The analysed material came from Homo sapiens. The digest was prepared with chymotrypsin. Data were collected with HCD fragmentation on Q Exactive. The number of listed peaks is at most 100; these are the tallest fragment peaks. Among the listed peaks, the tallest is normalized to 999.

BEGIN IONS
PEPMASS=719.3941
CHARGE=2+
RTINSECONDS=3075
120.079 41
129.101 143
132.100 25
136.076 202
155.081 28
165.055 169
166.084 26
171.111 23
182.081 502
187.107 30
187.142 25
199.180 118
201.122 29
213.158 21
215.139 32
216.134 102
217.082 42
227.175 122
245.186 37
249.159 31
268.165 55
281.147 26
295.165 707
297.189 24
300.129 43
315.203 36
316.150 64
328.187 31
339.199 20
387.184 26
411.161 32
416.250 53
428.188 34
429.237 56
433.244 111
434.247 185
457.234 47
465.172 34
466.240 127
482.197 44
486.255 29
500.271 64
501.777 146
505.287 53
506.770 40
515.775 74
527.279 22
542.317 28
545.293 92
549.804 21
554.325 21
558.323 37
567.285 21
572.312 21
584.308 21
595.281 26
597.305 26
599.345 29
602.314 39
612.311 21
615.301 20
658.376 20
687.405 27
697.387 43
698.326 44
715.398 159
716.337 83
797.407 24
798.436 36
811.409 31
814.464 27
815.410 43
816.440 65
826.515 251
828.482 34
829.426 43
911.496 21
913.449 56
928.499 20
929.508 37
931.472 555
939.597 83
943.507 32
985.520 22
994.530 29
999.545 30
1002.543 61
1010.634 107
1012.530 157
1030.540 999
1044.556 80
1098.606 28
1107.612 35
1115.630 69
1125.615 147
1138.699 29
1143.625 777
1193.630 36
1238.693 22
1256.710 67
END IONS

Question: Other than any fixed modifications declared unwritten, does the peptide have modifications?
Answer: Modifications to report: none.

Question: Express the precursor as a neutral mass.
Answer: 1436.774 Da, obtained as 2 × (m/z − 1.00728).

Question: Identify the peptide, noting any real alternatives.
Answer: SKVTEGLTDVILY
Match confidence: near certain

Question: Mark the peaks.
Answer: 136.08 -> imm Y; 182.08 -> y(1); 187.14 -> internal LT-CO; 199.18 -> internal IL-CO; 201.12 -> internal VT; 213.16 -> internal VI; 215.14 -> internal LT; 216.13 -> b(2); 217.08 -> internal TD; 227.18 -> internal IL; 295.17 -> y(2); 297.19 -> b(3)-H2O; 315.20 -> b(3); 316.15 -> internal TDV; 328.19 -> internal DVI; 416.25 -> b(4); 429.24 -> internal LTDV; 457.23 -> b(9)-H2O 2+; 466.24 -> b(9) 2+; 506.77 -> b(10)-H2O 2+; 515.78 -> b(10) 2+; 527.28 -> b(5)-H2O; 545.29 -> b(5); 572.31 -> b(11) 2+; 584.31 -> b(6)-H2O; 602.31 -> b(6); 687.41 -> a(7); 697.39 -> b(7)-H2O; 715.40 -> b(7); 798.44 -> b(8)-H2O; 816.44 -> b(8); 931.47 -> b(9); 1002.54 -> a(10); 1012.53 -> b(10)-H2O; 1030.54 -> b(10); 1115.63 -> a(11); 1125.62 -> b(11)-H2O; 1143.63 -> b(11); 1238.69 -> b(12)-H2O; 1256.71 -> b(12)

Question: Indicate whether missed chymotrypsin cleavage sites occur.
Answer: missed=2; after L7 and L12.